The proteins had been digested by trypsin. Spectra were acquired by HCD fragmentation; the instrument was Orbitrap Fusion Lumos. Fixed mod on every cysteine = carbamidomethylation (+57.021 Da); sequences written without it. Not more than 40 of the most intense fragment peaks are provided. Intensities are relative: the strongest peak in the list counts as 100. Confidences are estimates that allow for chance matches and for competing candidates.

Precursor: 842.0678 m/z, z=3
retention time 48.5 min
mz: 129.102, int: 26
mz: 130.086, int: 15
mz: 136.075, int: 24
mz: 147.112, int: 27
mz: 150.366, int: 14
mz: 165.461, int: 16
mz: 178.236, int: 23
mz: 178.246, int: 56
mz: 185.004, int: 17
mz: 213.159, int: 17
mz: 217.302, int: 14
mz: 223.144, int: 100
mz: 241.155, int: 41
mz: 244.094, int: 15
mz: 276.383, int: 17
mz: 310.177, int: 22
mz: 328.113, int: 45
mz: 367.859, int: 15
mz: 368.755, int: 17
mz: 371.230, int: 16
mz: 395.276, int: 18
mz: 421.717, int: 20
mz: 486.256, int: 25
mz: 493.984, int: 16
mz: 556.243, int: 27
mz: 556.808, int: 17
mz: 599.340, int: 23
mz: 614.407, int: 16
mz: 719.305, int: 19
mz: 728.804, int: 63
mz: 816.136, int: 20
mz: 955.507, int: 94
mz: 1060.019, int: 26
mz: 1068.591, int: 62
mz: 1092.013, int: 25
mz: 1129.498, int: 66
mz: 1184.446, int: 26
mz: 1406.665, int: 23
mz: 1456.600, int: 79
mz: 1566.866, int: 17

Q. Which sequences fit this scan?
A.
1. KEDLLNEIIPDDPNQAYDMYK (prob. 99%)

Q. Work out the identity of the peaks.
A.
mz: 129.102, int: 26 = y1-H2O
mz: 130.086, int: 15 = y1-NH3
mz: 136.075, int: 24 = imm. Y
mz: 147.112, int: 27 = y1
mz: 150.366, int: 14 = ?
mz: 165.461, int: 16 = ?
mz: 178.236, int: 23 = ?
mz: 178.246, int: 56 = ?
mz: 185.004, int: 17 = ?
mz: 213.159, int: 17 = ?
mz: 217.302, int: 14 = ?
mz: 223.144, int: 100 = ?
mz: 241.155, int: 41 = ?
mz: 244.094, int: 15 = internal NE
mz: 276.383, int: 17 = ?
mz: 310.177, int: 22 = y2
mz: 328.113, int: 45 = internal PDD
mz: 367.859, int: 15 = ?
mz: 368.755, int: 17 = ?
mz: 371.230, int: 16 = ?
mz: 395.276, int: 18 = ?
mz: 421.717, int: 20 = b7++
mz: 486.256, int: 25 = b4
mz: 493.984, int: 16 = ?
mz: 556.243, int: 27 = y4
mz: 556.808, int: 17 = ?
mz: 599.340, int: 23 = b5
mz: 614.407, int: 16 = ?
mz: 719.305, int: 19 = y5
mz: 728.804, int: 63 = y12++
mz: 816.136, int: 20 = ?
mz: 955.507, int: 94 = b8
mz: 1060.019, int: 26 = ?
mz: 1068.591, int: 62 = b9
mz: 1092.013, int: 25 = ?
mz: 1129.498, int: 66 = y9
mz: 1184.446, int: 26 = ?
mz: 1406.665, int: 23 = ?
mz: 1456.600, int: 79 = y12
mz: 1566.866, int: 17 = ?

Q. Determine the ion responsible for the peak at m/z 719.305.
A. The signal at m/z 719.305 is annotated y5: the last 5 residues (YDMYK), charge 1+.